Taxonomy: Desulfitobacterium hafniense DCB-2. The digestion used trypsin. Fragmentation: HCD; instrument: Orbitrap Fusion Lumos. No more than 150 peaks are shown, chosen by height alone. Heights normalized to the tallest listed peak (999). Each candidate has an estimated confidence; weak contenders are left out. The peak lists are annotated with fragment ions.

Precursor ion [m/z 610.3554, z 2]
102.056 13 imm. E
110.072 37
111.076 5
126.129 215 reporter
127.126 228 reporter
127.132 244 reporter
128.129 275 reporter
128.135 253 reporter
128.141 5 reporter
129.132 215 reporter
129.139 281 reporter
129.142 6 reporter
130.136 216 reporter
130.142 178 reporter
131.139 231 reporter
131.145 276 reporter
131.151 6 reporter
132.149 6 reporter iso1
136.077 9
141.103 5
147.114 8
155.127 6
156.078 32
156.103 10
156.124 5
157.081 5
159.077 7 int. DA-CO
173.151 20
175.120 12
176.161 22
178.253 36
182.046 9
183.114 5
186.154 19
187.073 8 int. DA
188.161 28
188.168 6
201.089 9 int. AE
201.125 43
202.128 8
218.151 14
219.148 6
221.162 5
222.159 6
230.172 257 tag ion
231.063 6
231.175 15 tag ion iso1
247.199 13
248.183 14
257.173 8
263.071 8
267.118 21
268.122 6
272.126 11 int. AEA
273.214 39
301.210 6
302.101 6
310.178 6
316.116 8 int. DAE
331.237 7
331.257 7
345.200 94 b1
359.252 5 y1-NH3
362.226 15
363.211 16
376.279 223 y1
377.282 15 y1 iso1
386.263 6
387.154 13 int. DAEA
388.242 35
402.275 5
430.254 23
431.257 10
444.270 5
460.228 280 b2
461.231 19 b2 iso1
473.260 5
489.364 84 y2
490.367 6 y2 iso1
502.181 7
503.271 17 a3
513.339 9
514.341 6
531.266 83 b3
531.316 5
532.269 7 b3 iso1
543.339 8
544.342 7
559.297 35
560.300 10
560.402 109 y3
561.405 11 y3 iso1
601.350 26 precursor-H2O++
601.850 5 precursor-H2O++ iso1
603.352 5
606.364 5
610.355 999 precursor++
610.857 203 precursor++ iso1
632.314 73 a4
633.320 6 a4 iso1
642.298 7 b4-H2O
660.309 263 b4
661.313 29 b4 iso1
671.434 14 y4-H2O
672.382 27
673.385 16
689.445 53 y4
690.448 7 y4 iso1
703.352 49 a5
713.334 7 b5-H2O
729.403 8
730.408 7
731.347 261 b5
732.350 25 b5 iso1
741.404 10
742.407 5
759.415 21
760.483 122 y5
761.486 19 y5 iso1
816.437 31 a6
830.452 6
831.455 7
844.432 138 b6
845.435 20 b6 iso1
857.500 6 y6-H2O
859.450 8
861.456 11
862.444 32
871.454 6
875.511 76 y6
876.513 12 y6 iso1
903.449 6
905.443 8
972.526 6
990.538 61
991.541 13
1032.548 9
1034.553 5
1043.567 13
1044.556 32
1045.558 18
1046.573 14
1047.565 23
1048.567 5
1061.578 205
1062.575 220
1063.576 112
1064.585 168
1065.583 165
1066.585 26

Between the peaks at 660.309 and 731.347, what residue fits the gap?
Observed difference: 71.038. Matching residue: alanine (A). Residue mass: 71.037.

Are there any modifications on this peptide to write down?
Yes, it has a TMT 6/10/11-plex tag on the N-terminus and a TMT 6/10/11-plex tag on K7.

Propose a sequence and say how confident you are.
(+229.16)-DDAEAIK(+229.16) (near certain)